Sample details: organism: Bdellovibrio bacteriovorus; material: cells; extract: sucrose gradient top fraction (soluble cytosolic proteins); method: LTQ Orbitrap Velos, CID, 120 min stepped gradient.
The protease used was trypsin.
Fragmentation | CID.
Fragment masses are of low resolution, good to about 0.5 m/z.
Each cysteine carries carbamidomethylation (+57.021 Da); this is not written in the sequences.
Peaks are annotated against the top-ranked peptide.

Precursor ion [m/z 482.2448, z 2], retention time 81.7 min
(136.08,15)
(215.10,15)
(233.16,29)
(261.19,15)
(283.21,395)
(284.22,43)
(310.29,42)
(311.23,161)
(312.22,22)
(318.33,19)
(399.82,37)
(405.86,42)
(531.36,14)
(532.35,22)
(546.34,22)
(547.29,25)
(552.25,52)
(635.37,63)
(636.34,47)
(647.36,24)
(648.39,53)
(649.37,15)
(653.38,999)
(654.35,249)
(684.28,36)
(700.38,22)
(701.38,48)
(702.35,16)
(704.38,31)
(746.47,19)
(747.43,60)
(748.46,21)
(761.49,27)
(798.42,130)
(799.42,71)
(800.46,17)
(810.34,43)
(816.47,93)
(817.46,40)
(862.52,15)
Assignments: y2+ (310.29) | y4+ (552.25) | y5+ (653.38) | y6+ (816.47) | b2+ (311.23) | b6+ (817.46) | y5-H2O+ (635.37) | y6-H2O+ (798.42) | a2+ (283.21) | Y immonium (136.08)
Putative peptide: FYTELYK, high, 99%
PTMs: none
Elemental formula: C48H66N8O13
Precursor mass error: +0.1 ppm
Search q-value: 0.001
Protein: Biosynthetic arginine decarboxylase (speA, A0A1Z3NCA5)
Residues: 268-274
Organism: Bdellovibrio bacteriovorus
Precursor neutral mass: 962.475 Da
Order not shown by the fragments: E4-L5